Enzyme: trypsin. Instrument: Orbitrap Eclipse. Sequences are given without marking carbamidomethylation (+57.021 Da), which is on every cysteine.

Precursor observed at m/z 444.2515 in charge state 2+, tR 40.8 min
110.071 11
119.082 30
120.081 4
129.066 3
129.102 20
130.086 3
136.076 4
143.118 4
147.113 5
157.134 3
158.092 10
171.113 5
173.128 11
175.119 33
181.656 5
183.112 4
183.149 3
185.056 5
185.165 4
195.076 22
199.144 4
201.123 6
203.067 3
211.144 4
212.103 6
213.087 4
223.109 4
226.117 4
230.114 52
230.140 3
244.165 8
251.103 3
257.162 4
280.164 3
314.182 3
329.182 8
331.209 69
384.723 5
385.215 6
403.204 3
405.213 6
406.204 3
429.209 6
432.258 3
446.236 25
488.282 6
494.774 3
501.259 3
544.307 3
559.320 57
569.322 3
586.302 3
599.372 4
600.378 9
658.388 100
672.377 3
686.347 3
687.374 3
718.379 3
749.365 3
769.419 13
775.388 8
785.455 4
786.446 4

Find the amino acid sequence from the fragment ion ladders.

A precursor at m/z 444.2515 with charge 2+ means a neutral mass of 886.488 Da.

For the y series, read from the C-terminus and start from water plus a proton (19.018):
y1 175.119: +156.101 = R
y? 331.209: +156.090 = a gap that fits R, or G + V (order open)
y? 446.236: +115.027 = D
y? 559.320: +113.084 = L/I
y? 658.388: +99.068 = V
y? 786.446: +128.058 = Q
The whole peptide (MH+) lies 101.05 above the last y ion, matching T

b series, read from the N-terminus, starting from a proton (1.007):
b2 230.114: +229.107 = a gap that fits Q + T (order open)
b3 329.182: +99.068 = V

The steps fix TQVLD(156.090 Da)R, where a mass stands for residues that they leave open. L stands for leucine or isoleucine, which have the same mass.

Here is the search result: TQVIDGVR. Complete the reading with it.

Gap 156.090 -> GV (156.090)
Whole peptide: calculated 886.487 Da, measured 886.488.

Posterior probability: 0.99
Fragment assignments: {"158.09": "y(1)-NH3", "175.12": "y(1)", "212.10": "b(2)-H2O", "213.09": "b(2)-NH3", "230.11": "b(2)", "257.16": "y(2)-NH3", "280.16": "y(5)++", "314.18": "y(3)-NH3", "329.18": "b(3)", "331.21": "y(3)", "384.72": "y(7)-H2O++", "385.22": "y(7)-NH3++", "429.21": "y(4)-NH3", "446.24": "y(4)", "559.32": "y(5)", "658.39": "y(6)", "769.42": "y(7)-NH3", "786.45": "y(7)"}